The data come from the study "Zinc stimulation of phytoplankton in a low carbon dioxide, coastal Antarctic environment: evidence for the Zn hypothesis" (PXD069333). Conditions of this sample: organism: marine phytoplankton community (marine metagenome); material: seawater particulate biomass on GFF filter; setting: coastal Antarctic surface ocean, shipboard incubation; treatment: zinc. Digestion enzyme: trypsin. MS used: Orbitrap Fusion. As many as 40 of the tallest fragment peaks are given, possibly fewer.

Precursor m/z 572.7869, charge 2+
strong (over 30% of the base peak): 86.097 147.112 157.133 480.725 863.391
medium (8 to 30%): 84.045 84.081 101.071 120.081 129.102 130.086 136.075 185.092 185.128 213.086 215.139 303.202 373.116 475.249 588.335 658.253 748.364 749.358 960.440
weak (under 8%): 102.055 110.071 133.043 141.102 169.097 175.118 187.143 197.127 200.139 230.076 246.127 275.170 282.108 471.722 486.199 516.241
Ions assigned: {"84.081": "K-NH3 immonium", "86.097": "L/I immonium", "129.102": "y1-H2O", "130.086": "y1-NH3", "133.043": "C(cam) immonium", "141.102": "internal AP-CO", "147.112": "y1", "157.133": "a2", "169.097": "internal AP", "185.092": "internal PD-CO", "185.128": "b2", "213.086": "internal PD", "230.076": "internal GDG", "303.202": "y3", "373.116": "internal PDC(cam)", "471.722": "y9-H2O++", "475.249": "y5", "480.725": "y9++", "486.199": "internal PDC(cam)I", "516.241": "y10++", "588.335": "y6", "658.253": "internal PDC(cam)IGD", "748.364": "y7", "863.391": "y8", "960.440": "y9"}
Sequence: LAPDC(cam)IGDGVK
Estimated confidence: 99%
Calculated monoisotopic mass: 1143.5594 Da; Bond coverage: 8 of 10; Observed mass: 1143.559 Da; Order taken from the database: G7-D8, G9-V10